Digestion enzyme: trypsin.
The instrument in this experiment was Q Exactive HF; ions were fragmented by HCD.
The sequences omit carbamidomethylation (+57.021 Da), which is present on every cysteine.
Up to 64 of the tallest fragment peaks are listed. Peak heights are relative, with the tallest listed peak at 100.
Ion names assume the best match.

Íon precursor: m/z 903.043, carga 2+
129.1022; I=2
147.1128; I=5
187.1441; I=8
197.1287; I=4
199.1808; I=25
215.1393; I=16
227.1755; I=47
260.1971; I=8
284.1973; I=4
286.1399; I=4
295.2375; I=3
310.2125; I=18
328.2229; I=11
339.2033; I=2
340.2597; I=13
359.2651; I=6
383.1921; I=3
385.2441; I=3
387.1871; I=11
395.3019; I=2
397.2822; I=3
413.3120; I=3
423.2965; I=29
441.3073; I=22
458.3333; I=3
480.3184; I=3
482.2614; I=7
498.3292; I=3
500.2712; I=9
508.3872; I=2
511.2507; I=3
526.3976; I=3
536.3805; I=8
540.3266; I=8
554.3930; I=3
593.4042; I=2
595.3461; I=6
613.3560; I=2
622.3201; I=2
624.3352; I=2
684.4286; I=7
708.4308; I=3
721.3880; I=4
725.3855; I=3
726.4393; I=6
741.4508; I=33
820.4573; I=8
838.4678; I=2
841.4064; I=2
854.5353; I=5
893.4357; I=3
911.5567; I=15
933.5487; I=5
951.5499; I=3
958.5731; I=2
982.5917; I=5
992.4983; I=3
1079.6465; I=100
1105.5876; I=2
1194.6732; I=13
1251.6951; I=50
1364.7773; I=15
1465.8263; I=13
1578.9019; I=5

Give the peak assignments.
[(129.1022, "y1-H2O+"), (147.1128, "y1+"), (187.1441, "int. LT-CO"), (197.1287, "int. LT-H2O"), (199.1808, "a2+"), (215.1393, "int. LT"), (227.1755, "b2+"), (260.1971, "y2+"), (286.1399, "int. LGD"), (310.2125, "int. ILT-H2O"), (328.2229, "int. ILT"), (339.2033, "int. PAGI"), (340.2597, "b3+"), (359.2651, "y3+"), (383.1921, "int. LGDP"), (385.2441, "int. LTLG"), (387.1871, "int. TLGD"), (413.3120, "a4+"), (423.2965, "b4-H2O+"), (441.3073, "b4+"), (458.3333, "y4+"), (526.3976, "a5+"), (536.3805, "b5-H2O+"), (540.3266, "y11++"), (554.3930, "b5+"), (593.4042, "b6-H2O+"), (684.4286, "y6+"), (708.4308, "b7-H2O+"), (726.4393, "b7+"), (741.4508, "y7+"), (854.5353, "y8+"), (911.5567, "y9+"), (933.5487, "b10-H2O+"), (951.5499, "b10+"), (982.5917, "y10+"), (1079.6465, "y11+"), (1194.6732, "y12+"), (1251.6951, "y13+"), (1364.7773, "y14+"), (1465.8263, "y15+"), (1578.9019, "y16+")]

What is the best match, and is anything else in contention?
LILTLGDPAGIGPEVVLK
Confidence: very high, 99%
Lower-ranked matches: -

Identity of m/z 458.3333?
For m/z 458.3333, the assignment is y4+: the last 4 residues (VVLK), charge 1+.